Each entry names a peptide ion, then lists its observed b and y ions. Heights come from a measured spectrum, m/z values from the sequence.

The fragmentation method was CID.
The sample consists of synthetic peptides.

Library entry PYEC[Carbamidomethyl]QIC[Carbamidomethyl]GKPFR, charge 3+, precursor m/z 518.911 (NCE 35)
<pre>
- 175.119(2) <y1>
- 261.123(11) <b2>
- 382.697(6) <y6++>
- 390.166(6) <b3>
- 419.240(23) <y3>
- 439.239(6) <y7++>
- 503.269(4) <y8++>
- 547.335(2) <y4>
- 550.197(2) <b4>
- 583.284(29) <y9++>
- 604.357(12) <y5>
- 647.805(100) <y10++>
- 678.255(9) <b5>
- 729.337(74) <y11++>
- 764.387(13) <y6>
- 791.339(6) <b6>
- 877.471(2) <y7>
</pre>

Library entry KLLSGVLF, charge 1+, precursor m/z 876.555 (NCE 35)
<pre>
- 279.170(1) <y2>
- 355.270(6) <b3>
- 442.302(9) <b4>
- 499.324(5) <b5>
- 522.292(2) <y5>
- 598.392(74) <b6>
- 635.376(5) <y6>
- 711.476(100) <b7>
- 748.460(4) <y7>
</pre>

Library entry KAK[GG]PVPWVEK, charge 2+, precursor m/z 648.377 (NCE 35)
<pre>
- 276.155(10) <y2>
- 368.229(2) <b6++>
- 375.224(10) <y3>
- 442.277(28) <b3>
- 461.269(5) <b7++>
- 510.803(11) <b8++>
- 539.330(2) <b4>
- 548.811(34) <y8++>
- 561.303(6) <y4>
- 575.324(9) <b9++>
- 584.330(14) <y9++>
- 638.398(40) <b5>
- 658.356(38) <y5>
- 735.451(1) <b6>
- 757.424(3) <y6>
- 854.477(100) <y7>
- 921.531(14) <b7>
- 1020.599(34) <b8>
- 1096.615(7) <y8>
- 1149.641(19) <b9>
- 1167.652(15) <y9>
</pre>

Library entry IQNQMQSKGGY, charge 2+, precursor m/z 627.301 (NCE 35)
<pre>
- 182.081(4) <y1>
- 239.103(4) <y2>
- 242.150(30) <b2>
- 296.124(8) <y3>
- 356.193(9) <b3>
- 424.219(21) <y4>
- 449.708(1) <y8++>
- 484.251(14) <b4>
- 506.729(7) <y9++>
- 508.253(10) <b9++>
- 511.251(52) <y5>
- 536.764(20) <b10++>
- 570.759(22) <y10++>
- 615.292(12) <b5>
- 639.310(19) <y6>
- 743.350(17) <b6>
- 770.350(36) <y7>
- 830.383(8) <b7>
- 898.409(14) <y8>
- 958.477(18) <b8>
- 1012.452(100) <y9>
- 1015.499(7) <b9>
- 1072.520(7) <b10>
- 1140.510(2) <y10>
</pre>

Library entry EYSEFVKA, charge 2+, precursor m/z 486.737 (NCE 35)
<pre>
- 218.150(100) <y2>
- 293.113(4) <b2>
- 317.218(28) <y3>
- 340.684(11) <y6++>
- 380.145(1) <b3>
- 422.216(1) <y7++>
- 442.213(52) <b7++>
- 464.287(79) <y4>
- 593.329(7) <y5>
- 680.361(28) <y6>
- 755.325(8) <b6>
- 883.420(5) <b7>
</pre>

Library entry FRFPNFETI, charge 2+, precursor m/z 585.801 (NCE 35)
<pre>
- 233.150(25) <y2>
- 304.177(11) <b2>
- 362.192(4) <y3>
- 451.245(7) <b3>
- 469.730(9) <b7++>
- 509.261(5) <y4>
- 512.267(12) <y8++>
- 520.253(100) <b8++>
- 662.341(7) <b5>
- 720.356(4) <y6>
- 809.409(14) <b6>
- 867.425(14) <y7>
- 938.452(61) <b7>
- 1039.500(16) <b8>
</pre>

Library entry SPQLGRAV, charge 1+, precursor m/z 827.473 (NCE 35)
<pre>
- 313.151(5) <b3>
- 402.246(5) <y4>
- 426.235(18) <b4>
- 483.256(10) <b5>
- 515.330(17) <y5>
- 639.357(100) <b6>
- 643.389(21) <y6>
- 710.394(43) <b7>
- 740.441(11) <y7>
</pre>